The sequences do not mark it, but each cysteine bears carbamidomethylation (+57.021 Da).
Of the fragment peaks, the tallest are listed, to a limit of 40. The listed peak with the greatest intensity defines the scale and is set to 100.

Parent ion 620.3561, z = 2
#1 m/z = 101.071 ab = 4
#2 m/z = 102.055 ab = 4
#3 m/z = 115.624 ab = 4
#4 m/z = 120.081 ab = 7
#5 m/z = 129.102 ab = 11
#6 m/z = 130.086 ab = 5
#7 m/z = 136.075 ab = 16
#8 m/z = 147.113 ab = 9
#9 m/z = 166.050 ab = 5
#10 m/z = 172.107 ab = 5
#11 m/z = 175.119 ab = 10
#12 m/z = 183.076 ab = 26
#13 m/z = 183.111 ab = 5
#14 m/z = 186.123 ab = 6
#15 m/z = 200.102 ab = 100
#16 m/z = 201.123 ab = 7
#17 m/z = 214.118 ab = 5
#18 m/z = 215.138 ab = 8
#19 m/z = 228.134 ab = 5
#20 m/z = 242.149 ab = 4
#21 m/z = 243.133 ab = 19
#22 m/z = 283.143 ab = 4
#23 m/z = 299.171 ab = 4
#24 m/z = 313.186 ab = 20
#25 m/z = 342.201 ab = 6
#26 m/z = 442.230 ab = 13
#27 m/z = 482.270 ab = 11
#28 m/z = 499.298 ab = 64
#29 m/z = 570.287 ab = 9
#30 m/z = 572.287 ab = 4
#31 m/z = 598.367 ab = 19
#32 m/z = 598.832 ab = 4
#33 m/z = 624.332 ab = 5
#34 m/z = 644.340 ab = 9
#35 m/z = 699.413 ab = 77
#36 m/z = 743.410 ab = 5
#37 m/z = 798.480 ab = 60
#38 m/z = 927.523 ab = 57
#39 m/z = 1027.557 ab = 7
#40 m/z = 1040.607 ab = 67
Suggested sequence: AQLEVTVPQVR
Estimated probability: 0.99
Molecular formula: C54H94N16O17
Calculated mass: 1238.6983 Da
Precursor mass error: -0.5 ppm
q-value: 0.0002
Observed mass: 1238.698 Da
Order not shown by the fragments: A1-Q2, P8-V10
Peak identities: {"101.071": "imm(Q)", "102.055": "imm(E)", "172.107": "a2", "175.119": "y1", "183.076": "b2-NH3", "183.111": "int(VT-H2O)", "200.102": "b2", "201.123": "int(VT)", "215.138": "int(LE-CO)", "228.134": "int(QV)", "242.149": "int(QL)", "243.133": "int(LE)", "313.186": "b3", "342.201": "int(LEV)", "442.230": "b4", "482.270": "y4-NH3", "499.298": "y4", "598.367": "y5", "624.332": "b6-H2O", "699.413": "y6", "798.480": "y7", "927.523": "y8", "1040.607": "y9"}

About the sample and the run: The sample analysed here came from Marchantia polymorpha. Conditions of this sample: run type: fraction series; material: thallus with rhizoids; pooled conditions: Tak-1, Tak-2, Mpfer-1, Mpmri-1; extract: strong cation exchange fractionation; fraction: SCX fraction 5. Proteolysis: trypsin. Instrument: Q Exactive Plus; fragmentation: HCD.